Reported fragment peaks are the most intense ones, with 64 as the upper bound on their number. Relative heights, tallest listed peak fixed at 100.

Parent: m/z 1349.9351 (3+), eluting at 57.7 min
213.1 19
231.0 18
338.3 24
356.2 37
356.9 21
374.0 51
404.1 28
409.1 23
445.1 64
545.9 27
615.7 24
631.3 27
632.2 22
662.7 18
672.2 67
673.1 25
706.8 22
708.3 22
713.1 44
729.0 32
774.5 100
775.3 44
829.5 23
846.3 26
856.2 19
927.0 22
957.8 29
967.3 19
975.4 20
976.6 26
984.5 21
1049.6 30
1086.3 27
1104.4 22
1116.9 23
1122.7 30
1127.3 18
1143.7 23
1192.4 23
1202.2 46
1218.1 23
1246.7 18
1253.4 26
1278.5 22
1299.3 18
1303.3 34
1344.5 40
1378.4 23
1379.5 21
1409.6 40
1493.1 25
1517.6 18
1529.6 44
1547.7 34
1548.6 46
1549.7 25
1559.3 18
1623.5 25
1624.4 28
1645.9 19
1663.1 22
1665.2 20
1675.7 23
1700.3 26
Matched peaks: 404.1 y3 +QEK, 631.3 y5 +QV, 846.3 y7 +SQ, 975.4 y8 +E, 1104.4 y9 +E, 1278.5 y11 +SS, 1379.5 y12 +T, 1547.7 y14 +PA, 774.5 y14^2+, 1675.7 y15 +Q, 967.3 y17^2+ +EE, 1202.2 y21^2+, 1623.5 y28^2+, 374.0 b3 +(+42.01)-TTE, 445.1 b4 +A, 1517.6 b14, 1122.7 b20^2+, 1086.3 y9-18, 1529.6 y14-18, 1493.1 y26-18^2+, 672.2 b7-18, 1700.3 b31-18^2+, 673.1 b7-18 iso1
Suggested sequence: (+42.01)-TTEATSGIELNDSRQPEDQEEQPATSSEESQQVQEK [very strong]
Monoisotopic mass: 4046.7948 Da
Precursor error: -2.8 ppm
Intensity explained: 43%
Residues whose order the peaks leave open: T1-E3, T5-I8, E9-R14, P16-Q19, P23-A24, S30-Q31, Q32-V33, Q34-K36

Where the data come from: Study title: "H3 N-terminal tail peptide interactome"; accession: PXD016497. Sample source (organism): Xenopus laevis. Sample details: material: egg extract; extract: biotinylated H3.3 N-terminal tail peptide pull-down, streptavidin beads. Enzymatic digestion was performed using trypsin. Instrument used: Orbitrap Fusion. Fragmentation used: HCD. Fragment masses are of low resolution, good to about 0.5 m/z.